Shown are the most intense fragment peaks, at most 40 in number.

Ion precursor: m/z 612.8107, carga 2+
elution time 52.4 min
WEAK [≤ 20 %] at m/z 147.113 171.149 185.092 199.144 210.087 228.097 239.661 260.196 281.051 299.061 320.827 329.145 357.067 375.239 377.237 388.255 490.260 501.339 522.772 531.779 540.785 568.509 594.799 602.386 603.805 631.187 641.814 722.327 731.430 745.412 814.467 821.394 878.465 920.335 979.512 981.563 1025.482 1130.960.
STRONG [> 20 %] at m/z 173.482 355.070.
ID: GSTTM(+15.99)ETLGALK [0.99]
Calculated mass: 1223.6068 Da
Error: +0.1 ppm
Share of listed intensity explained: 30%
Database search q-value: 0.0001
Source protein: acetyl-CoA C-acyltransferase (CHLRE_17g723650v5, A8J6J6)
Protein positions: 263-274
Neutral mass: 1223.607 Da
What each peak is: 147.11 (y1); 260.20 (y2); 388.26 (y4); 501.34 (y5); 602.39 (y6); 731.43 (y7); 878.47 (y8); 979.51 (y9); 490.26 (y9++); 540.79 (y10++); 814.47 (y8-CH4SO); 531.78 (y10-H2O++); 228.10 (b3-H2O); 329.15 (b4-H2O); 603.81 (parent-H2O++)

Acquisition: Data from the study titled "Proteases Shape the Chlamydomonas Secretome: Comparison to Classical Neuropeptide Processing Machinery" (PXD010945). The sample is from Chlamydomonas reinhardtii. The sample: material: soluble secretome of mating gametes; extract: SDS-PAGE gel slice, tryptic digest. The protein sample was treated with trypsin for digestion. Peptides were fragmented with HCD and the spectra were recorded on Orbitrap Fusion.